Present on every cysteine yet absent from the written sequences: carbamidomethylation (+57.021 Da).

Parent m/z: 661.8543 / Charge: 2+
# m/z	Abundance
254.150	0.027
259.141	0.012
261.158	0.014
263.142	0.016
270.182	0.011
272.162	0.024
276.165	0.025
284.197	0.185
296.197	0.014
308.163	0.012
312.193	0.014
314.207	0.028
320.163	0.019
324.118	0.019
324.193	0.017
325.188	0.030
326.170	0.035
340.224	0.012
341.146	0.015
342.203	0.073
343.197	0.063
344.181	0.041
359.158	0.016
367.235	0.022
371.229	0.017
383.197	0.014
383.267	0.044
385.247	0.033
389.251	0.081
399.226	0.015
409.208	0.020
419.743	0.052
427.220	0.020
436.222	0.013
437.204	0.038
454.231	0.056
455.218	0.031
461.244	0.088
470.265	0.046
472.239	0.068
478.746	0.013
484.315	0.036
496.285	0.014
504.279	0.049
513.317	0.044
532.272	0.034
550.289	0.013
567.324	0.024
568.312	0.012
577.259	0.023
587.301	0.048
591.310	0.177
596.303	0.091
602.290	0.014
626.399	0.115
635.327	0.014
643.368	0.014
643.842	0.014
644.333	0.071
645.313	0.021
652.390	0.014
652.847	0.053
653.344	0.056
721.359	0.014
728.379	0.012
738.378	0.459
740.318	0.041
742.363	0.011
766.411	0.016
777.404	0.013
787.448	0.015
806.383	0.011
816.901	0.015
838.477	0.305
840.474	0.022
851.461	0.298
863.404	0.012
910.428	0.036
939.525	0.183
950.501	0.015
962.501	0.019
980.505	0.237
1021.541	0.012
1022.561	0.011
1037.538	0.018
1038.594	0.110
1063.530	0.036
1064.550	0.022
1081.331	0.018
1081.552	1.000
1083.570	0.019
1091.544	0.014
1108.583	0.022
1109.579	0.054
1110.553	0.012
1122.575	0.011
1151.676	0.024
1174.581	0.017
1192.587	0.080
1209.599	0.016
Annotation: 276.165 (y_2 +TR) | 389.251 (y_3 +L) | 504.279 (y_4 +D) | 591.310 (y_5 +S) | 738.378 (y_6 +F) | 851.461 (y_7 +I) | 980.505 (y_8 +E) | 1081.552 (y_9 +T) | 1209.599 (y_10 +Q) | 343.197 (b_3 +LQT) | 472.239 (b_4 +E) | 259.141 (y_2-NH3) | 721.359 (y_6-NH3) | 962.501 (y_8-H2O) | 1063.530 (y_9-H2O) | 532.272 (y_9-H2O²⁺) | 1192.587 (y_10-NH3) | 596.303 (y_10-H2O²⁺) | 325.188 (b_3-H2O) | 326.170 (b_3-NH3) | 454.231 (b_4-H2O) | 455.218 (b_4-NH3) | 652.847 (parent-H2O²⁺) | 653.344 (parent-NH3²⁺) | 261.158 (internal IF) | 341.146 (internal QTE-H2O) | 344.181 (internal TEI) | 359.158 (internal QTE)
ID: LQTEIFSDLTR (prob. 99%)
PTMs: none
Error: +4.7 ppm
Intensity explained: 56%
Cleavages seen: 9 of 10
Precursor neutral mass: 1321.694 Da
Order not fixed by the main ion series: T10-R11
Likely also present: AVIVTPDLPLQR (2+), giving 284.197 (b_3) | 383.267 (b_4) | 484.315 (b_5) | 513.317 (y_4) | 626.399 (y_5) | 838.477 (y_7) | 939.525 (y_8) | 1038.594 (y_9) | 1151.676 (y_10)

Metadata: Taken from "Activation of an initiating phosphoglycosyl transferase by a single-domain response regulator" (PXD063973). Sampled organism(s): Myxococcus xanthus DK 1622. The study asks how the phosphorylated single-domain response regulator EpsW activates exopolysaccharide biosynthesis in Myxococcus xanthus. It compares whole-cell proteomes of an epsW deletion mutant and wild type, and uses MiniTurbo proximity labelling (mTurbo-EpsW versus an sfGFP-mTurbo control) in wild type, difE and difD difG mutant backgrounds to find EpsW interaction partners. Sample conditions: strain: DK1622 background; material: cells. Protein cleavage by trypsin. The instrument in this experiment was Orbitrap Exploris 480; ions were fragmented by HCD.